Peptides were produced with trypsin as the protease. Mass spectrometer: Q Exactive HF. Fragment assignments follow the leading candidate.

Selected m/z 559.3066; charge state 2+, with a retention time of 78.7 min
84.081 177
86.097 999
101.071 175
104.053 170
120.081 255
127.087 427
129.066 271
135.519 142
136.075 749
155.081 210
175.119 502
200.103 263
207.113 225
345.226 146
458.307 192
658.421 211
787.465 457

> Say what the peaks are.
y1 +R (175.119); y3 +GI (345.226); y4 +L (458.307); y6 +SL (658.421); y7 +E (787.465); b2 +GA (129.066); b3 +A (200.103); a2 (101.071); immonium L/I (86.097); immonium M (104.053)

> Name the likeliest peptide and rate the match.
#1 GAAMESLLGIR (99%)

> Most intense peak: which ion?
Ion immonium L/I is the peak at m/z 86.097: the immonium ion of leucine or isoleucine.

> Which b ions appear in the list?
b2 and b3.

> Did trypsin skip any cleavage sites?
Zero.

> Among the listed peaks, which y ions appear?
y1, y3, y4, y6 and y7.